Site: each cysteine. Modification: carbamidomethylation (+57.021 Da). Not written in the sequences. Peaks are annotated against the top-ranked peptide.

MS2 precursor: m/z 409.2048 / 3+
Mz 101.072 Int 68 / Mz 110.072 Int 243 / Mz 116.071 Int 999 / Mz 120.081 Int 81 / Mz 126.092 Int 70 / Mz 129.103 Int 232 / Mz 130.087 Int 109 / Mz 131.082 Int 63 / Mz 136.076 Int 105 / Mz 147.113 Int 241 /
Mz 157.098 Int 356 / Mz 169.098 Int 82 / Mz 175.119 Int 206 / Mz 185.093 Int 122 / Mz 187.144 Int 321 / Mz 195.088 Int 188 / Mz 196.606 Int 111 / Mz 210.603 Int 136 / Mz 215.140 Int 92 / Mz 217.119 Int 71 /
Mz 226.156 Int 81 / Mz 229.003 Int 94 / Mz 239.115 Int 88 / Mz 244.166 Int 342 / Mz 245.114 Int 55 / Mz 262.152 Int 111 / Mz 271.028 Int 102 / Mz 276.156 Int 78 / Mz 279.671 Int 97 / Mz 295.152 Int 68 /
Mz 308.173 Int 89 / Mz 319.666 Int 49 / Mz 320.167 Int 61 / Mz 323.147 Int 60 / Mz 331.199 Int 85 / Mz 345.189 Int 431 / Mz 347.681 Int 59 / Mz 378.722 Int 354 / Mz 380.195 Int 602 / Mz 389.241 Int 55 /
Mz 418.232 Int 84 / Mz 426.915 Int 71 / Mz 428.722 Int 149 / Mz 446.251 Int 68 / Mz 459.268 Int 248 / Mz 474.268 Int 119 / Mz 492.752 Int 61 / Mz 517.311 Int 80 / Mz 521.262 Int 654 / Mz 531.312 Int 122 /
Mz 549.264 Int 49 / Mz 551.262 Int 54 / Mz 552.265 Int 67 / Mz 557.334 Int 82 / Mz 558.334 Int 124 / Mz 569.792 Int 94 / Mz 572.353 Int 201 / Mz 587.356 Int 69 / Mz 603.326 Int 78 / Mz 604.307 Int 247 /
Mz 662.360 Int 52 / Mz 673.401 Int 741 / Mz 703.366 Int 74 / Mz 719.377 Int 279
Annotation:
147.113,y1
244.166,y2
331.199,y3
418.232,y4
531.312,y5
662.360,y6
719.377,y7
428.722,y8^2
492.752,y10^2
521.262,y11^2
569.792,y12^2
380.195,y12^3
185.093,b2
129.103,y1-H2O
130.087,y1-NH3
226.156,y2-H2O
245.114,b6-H2O^2
157.098,a2
323.147,internal-GGAH
110.072,immonium H
Peptide candidates: {"SPGGAHGMLSSPK": "firm"}
Elemental formula: C51H84N16O17S | Theoretical neutral mass: 1224.5921 Da | Explained intensity: 38% | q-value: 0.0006 | Taxon: Homo sapiens | Neutral mass: 1224.593 Da

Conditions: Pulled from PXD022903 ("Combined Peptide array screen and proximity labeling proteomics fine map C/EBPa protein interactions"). The sample derives from Homo sapiens. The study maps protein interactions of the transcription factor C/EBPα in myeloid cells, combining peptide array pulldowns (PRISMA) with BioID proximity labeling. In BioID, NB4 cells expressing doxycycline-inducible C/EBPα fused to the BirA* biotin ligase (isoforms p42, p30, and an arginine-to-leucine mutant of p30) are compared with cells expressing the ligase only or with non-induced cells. Sample details: strain: NB4; material: cells; extract: neutravidin pulldown of biotinylated proteins; method: BioID, label-free DDA, Q Exactive HF-X. The sample was digested using trypsin. The technique used to fragment the peptides was HCD.